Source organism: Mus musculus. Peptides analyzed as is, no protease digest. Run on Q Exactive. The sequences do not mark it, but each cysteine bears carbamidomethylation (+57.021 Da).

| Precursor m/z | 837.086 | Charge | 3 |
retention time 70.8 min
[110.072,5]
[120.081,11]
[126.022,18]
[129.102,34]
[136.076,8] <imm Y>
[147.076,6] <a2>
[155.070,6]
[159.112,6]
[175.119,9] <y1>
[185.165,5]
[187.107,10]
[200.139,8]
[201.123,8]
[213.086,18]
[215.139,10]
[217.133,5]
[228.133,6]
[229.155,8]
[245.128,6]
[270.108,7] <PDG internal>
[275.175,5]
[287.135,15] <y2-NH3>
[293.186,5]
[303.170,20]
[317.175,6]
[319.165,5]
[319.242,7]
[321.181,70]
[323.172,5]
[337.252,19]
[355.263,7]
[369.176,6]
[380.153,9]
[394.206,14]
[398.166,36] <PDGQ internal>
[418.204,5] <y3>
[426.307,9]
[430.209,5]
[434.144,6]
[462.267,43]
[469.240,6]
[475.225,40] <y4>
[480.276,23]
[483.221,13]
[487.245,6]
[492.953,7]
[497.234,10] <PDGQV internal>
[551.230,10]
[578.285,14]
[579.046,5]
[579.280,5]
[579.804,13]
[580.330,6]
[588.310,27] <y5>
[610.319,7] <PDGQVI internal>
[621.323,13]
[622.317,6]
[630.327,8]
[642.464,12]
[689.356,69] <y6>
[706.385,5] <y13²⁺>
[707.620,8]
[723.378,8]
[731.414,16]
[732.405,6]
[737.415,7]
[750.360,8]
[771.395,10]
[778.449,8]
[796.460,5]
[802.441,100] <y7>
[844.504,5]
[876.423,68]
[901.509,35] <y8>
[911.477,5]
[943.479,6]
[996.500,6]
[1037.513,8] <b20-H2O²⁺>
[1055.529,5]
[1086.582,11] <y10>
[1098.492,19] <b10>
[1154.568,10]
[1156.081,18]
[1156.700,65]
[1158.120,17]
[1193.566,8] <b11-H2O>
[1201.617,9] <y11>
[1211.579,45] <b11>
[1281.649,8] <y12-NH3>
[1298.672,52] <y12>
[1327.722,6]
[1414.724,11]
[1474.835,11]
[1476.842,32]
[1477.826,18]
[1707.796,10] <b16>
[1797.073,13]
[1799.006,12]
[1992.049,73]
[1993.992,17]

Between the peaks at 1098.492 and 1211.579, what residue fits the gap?
Spacing 113.087 -> leucine or isoleucine (L/I), residue mass 113.084.

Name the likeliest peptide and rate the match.
SSSSLEKSYELPDGQVITIGNER (prob. 0.99)